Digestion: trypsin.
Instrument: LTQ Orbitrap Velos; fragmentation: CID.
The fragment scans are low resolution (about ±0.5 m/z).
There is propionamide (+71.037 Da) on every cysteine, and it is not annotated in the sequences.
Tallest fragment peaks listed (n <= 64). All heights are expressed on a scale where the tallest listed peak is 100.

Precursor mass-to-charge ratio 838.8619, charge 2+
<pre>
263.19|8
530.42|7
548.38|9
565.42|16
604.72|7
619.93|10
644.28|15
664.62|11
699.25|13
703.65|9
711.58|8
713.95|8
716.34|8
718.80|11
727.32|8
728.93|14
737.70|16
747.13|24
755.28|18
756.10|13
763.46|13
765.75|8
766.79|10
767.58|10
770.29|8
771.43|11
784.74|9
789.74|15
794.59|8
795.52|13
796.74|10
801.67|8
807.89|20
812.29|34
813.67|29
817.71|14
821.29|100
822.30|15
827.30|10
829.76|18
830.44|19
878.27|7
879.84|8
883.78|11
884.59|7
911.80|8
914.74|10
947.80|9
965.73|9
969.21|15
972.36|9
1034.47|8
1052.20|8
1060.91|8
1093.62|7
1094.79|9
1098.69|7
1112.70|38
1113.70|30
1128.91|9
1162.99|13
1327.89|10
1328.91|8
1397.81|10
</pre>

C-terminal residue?
Methionine, symbol M.

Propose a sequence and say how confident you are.
STM[Oxidation]DNPTTTQYASLM
Reliability: 0.99

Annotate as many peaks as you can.
263.19  y2
813.67  y7
914.74  y8
1112.70  y10
565.42  b5
763.46  b7
965.73  b9
1093.62  b10
1327.89  b12
795.52  y7-H2O
548.38  b5-NH3
644.28  b6-H2O
1397.81  b13-NH3
1113.70  y10 M+1
1328.91  b12 M+1

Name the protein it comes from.
Dynein light chain roadblock-type 1 (DYNLRB1, Q9NP97), residues 32 to 46.

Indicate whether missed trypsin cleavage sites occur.
Zero missed sites.

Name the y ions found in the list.
y2, y7, y8 and y10.